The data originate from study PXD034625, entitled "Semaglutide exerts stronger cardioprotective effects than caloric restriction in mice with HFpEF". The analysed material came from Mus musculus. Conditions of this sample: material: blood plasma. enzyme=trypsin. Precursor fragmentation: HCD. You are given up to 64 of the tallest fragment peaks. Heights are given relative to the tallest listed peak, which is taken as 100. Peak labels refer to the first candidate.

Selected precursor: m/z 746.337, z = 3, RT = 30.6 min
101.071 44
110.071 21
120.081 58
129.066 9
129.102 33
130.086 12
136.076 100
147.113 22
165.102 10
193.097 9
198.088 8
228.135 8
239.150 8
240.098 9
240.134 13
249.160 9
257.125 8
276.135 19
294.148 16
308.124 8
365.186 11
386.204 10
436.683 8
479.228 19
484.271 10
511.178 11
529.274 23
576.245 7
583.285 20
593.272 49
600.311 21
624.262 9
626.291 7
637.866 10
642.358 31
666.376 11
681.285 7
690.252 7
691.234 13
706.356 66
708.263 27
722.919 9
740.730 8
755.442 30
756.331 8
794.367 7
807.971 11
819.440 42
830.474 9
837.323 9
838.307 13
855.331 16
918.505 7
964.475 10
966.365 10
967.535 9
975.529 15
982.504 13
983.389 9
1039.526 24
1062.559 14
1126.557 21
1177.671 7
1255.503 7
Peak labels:
mz,ion
147.11,y(1)
294.15,y(2)
365.19,y(3)
479.23,y(4)
593.27,y(5)
706.36,y(6)
819.44,y(7)
982.50,y(8)
1039.53,y(9)
1126.56,y(10)
386.20,b(3)
708.26,b(6)
855.33,b(7)
983.39,b(8)
1255.50,b(11)
129.10,y(1)-H2O
130.09,y(1)-NH3
529.27,y(5)-CH4SO
576.25,y(5)-NH3
642.36,y(6)-CH4SO
755.44,y(7)-CH4SO
918.51,y(8)-CH4SO
975.53,y(9)-CH4SO
1062.56,y(10)-CH4SO
239.15,b(2)-H2O
240.13,b(2)-NH3
120.08,b(2)-H2O^2
690.25,b(6)-H2O
691.23,b(6)-NH3
837.32,b(7)-H2O
838.31,b(7)-NH3
966.37,b(8)-NH3
101.07,a(1)
228.14,LN internal
257.13,QQ internal
276.14,FQ internal
308.12,SGY internal
136.08,imm. Y
Candidate: QKENGC[Trioxidation]FQQSGYLLNNAM[Oxidation]K
Certainty: probable, 85%
Mods: trioxidation on C6 and oxidation on M18
Share of listed intensity explained: 76%
Bond coverage: 14 of 18
Source protein: Pregnancy zone protein (Pzp, Q61838)
Position in protein: 1087-1105
Observed mass: 2235.989 Da
Order not fixed by the main ion series: Q1-E3, N4-C6